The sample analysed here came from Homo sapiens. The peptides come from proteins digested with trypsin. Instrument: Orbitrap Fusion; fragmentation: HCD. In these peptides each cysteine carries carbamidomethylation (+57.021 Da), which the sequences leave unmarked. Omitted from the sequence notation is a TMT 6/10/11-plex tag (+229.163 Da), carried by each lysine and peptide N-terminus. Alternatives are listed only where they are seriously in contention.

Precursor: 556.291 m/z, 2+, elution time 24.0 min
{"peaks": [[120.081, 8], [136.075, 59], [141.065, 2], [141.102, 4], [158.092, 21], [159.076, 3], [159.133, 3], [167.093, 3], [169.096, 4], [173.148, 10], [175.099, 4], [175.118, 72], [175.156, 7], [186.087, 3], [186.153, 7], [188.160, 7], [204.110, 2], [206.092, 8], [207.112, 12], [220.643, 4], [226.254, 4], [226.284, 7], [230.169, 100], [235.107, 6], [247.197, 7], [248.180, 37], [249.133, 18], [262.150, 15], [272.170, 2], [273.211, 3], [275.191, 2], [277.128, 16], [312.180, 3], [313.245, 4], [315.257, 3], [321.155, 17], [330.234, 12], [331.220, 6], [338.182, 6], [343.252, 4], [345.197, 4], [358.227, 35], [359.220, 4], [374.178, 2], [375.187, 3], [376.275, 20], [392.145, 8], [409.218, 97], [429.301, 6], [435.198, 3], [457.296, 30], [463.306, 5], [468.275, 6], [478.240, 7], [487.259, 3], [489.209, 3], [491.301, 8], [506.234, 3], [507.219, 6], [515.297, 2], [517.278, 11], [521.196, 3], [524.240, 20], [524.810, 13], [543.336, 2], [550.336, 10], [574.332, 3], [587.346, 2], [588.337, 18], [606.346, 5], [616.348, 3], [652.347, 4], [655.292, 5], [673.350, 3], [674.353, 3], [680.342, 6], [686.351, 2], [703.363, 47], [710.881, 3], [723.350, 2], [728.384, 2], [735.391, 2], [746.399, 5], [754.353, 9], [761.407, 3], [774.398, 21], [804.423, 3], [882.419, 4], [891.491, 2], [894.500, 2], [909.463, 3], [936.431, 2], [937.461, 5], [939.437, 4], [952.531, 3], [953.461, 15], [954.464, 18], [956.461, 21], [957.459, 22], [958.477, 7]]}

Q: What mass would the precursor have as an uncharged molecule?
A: The neutral mass is 1110.567 Da, from (m/z − 1.00728) × 2.

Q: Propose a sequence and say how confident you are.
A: QVMN(deam)AYR - high

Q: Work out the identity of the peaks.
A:
mz,ion
230.169,whole tag
409.218,y(3)
175.118,y(1)
136.075,imm. Y
703.363,b(4)
358.227,b(1)
457.296,b(2)
774.398,b(5)
158.092,y(1)-NH3
524.240,y(4)
588.337,b(3)
321.155,y(2)-NH3
207.112,internal AY-CO
330.234,a(1)
754.353,y(6)
429.301,a(2)
507.219,y(4)-NH3
338.182,y(2)
235.107,internal AY
937.461,b(6)
506.234,y(4)-H2O
909.463,a(6)

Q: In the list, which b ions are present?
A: b1, b2, b3, b4, b5 and b6.

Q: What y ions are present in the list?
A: y1, y2, y3, y4 and y6.

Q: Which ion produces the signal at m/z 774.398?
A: m/z 774.398 is identified as b(5), representing the first 5 residues (QVMNA), charge 1+.